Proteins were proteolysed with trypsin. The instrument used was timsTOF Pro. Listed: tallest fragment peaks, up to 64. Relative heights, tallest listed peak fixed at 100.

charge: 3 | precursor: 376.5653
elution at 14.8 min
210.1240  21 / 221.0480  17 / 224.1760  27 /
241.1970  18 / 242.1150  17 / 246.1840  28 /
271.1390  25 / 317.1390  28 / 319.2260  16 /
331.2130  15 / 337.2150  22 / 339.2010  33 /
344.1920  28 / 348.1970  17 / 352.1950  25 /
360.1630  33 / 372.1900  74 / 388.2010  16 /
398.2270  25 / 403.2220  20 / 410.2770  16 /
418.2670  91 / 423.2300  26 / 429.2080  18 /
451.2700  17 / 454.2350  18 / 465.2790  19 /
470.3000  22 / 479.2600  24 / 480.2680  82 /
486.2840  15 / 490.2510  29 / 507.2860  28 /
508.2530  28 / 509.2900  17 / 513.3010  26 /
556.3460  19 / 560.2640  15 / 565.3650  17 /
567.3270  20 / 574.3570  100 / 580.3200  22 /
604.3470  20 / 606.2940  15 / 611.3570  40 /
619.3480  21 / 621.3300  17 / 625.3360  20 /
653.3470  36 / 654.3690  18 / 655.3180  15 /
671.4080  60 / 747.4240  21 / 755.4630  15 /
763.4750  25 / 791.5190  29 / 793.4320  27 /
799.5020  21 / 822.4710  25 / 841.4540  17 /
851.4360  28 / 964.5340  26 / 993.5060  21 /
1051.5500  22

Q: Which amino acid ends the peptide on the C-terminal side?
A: K, that is, lysine.

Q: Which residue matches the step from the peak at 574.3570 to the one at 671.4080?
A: It works out to 97.0510, which fits proline (P) (residue mass 97.0528).

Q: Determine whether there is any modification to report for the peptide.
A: The answer is no.

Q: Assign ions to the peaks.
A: 246.1840 y2 +VK; 418.2670 y4 +TA; 574.3570 y6 +GV; 671.4080 y7 +P; 611.3570 b6; 556.3460 y6-H2O; 224.1760 b2-H2O; 339.2010 b3-NH3; 964.5340 b10-NH3; 344.1920 KNT internal

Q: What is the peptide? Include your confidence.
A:
1. LKNTPGVTAVK (99%)